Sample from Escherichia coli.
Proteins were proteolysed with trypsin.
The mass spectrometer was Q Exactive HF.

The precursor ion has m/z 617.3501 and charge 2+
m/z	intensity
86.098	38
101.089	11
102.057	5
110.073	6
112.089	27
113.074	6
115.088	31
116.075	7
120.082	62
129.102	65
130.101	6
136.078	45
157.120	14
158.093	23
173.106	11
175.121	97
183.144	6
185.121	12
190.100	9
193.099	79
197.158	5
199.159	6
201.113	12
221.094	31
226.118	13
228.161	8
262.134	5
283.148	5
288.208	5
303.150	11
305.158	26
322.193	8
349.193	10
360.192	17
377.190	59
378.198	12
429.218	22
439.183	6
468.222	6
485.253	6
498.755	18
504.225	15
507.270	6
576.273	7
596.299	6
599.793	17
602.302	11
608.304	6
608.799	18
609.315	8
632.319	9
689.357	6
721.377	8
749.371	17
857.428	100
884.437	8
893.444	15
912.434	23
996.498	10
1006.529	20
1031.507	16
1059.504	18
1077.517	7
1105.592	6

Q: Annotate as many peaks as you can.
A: 86.098 is immonium L/I, 120.082 is immonium F, 158.093 is y1-NH3, 175.121 is y1, 576.273 is y6, 689.357 is y7, 893.444 is y9, 1006.529 is y10, 1105.592 is y11

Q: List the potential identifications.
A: KVLGFITDAGGR - secure
Probable co-eluting peptide: GYRPQFYFR, charge 2, m/z 617.31; its peaks: 377.190 is b3, 602.302 is b5, 632.319 is y4, 749.371 is b6, 857.428 is y6, 912.434 is b7, 1059.504 is b8